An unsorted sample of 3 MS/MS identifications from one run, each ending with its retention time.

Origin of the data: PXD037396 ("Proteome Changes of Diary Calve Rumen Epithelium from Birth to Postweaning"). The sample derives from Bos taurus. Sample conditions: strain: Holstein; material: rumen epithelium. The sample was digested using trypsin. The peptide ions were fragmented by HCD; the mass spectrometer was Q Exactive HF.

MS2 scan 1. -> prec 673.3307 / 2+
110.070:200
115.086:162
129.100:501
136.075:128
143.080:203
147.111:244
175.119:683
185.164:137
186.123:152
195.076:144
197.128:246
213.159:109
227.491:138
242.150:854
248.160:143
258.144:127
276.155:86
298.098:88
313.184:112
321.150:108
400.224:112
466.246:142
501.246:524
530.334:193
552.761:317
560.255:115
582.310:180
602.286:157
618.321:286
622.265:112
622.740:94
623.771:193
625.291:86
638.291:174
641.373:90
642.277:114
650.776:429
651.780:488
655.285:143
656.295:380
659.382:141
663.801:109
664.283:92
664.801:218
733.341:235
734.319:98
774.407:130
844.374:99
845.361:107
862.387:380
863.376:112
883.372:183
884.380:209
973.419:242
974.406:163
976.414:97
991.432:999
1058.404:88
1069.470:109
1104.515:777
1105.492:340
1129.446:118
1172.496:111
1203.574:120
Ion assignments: y1 +K 147.111, y2 +E 276.155, y5 +GRE 618.321, y6 +N[+0.9840] 733.341, y7 +E 862.387, y8 +E 991.432, y9 +I 1104.515, y9++ 552.761, y10 +V 1203.574, y10++ 602.286, b2 +AA 143.080, b3 +V 242.150, y1-H2O 129.100, y2-H2O 258.144, y7-H2O 844.374, y7-NH3 845.361, y8-H2O 973.419, y8-NH3 974.406, a2 115.086
Ranking:
  AAVIEEN[+0.9840]GREEK (prob. 0.98)
tR = 9.9 min

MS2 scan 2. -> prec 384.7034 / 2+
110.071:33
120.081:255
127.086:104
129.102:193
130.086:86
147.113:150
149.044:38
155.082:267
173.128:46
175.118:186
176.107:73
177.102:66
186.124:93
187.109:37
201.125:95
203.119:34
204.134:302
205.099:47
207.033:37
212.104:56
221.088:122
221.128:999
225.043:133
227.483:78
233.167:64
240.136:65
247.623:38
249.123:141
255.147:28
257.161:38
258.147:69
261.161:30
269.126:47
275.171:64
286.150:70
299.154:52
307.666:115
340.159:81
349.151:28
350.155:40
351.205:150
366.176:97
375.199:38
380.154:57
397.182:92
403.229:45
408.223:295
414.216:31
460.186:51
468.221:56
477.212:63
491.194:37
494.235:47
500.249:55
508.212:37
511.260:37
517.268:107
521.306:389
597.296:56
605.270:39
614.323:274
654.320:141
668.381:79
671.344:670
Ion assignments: y1 +K 147.113, y2 +Q 275.171, y3 +Q 403.229, y4 +N 517.268, y5 +P 614.323, y5++ 307.666, y6 +G 671.344, b2 +PG 155.082, b4 +PN 366.176, b5 +Q 494.235, y1-H2O 129.102, y1-NH3 130.086, y2-H2O 257.161, y2-NH3 258.147, y4-NH3 500.249, y5-NH3 597.296, y5-NH3++ 299.154, y6-NH3 654.320, b4-NH3 349.151, b5-NH3 477.212, b6-NH3 605.270, a2 127.086, int(GPN) 269.126, int(PNQ) 340.159, int(GPNQ) 397.182, int(PNQQ) 468.221
Ranking:
  PGPNQQK (prob. 0.99)
tR = 37.9 min

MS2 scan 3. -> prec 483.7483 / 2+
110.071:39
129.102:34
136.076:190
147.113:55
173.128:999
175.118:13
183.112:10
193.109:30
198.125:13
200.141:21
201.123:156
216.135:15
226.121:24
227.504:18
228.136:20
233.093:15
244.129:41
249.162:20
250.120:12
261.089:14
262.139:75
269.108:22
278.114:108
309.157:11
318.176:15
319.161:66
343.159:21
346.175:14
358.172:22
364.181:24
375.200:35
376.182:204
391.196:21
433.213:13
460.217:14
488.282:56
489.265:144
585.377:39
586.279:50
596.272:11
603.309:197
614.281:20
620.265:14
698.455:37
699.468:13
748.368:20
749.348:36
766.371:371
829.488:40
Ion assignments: y1 +K 147.113, y2 +N[+0.9840] 262.139, y3 +G 319.161, y4 +G 376.182, y5 +L 489.265, y6 +N 603.309, y7 +Y 766.371, b2 +SL 201.123, y1-H2O 129.102, y2-H2O 244.129, y4-H2O 358.172, y6-NH3 586.279, y7-NH3 749.348, b2-H2O 183.112, b3-H2O 346.175, b4-H2O 460.217, a2 173.128, int(NL-CO) 200.141, int(NL) 228.136, int(YN-CO) 250.120, int(YN) 278.114, int(LGGN[+0.9840]) 343.159, int(LYN) 391.196, imm. Y 136.076
Ranking:
  SLYNLGGN[+0.9840]K (prob. 0.99)
tR = 25.4 min